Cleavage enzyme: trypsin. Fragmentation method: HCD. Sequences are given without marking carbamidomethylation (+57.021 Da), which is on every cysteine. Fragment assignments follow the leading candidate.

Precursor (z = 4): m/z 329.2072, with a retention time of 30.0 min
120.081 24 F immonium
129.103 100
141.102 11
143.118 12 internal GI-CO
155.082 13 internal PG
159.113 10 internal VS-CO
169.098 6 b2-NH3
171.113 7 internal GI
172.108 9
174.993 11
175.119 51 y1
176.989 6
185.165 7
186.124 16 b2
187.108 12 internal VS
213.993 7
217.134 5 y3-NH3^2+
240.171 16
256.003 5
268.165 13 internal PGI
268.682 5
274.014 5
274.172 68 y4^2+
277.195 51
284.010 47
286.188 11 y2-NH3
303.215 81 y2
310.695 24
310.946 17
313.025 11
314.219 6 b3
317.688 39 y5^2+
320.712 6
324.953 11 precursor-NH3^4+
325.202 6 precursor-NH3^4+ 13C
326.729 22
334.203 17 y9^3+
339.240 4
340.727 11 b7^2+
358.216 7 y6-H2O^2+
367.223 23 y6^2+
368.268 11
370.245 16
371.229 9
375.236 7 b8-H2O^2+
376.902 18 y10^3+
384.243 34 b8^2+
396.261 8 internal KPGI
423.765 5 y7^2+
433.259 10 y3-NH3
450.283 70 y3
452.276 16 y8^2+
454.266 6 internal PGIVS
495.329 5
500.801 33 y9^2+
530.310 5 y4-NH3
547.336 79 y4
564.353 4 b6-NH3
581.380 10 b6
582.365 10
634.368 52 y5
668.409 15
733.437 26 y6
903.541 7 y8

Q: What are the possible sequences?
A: GKKPGIVSPFKR (0.98)

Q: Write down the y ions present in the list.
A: y1, y2, y3, y4, y5, y6, y7, y8, y9 and y10.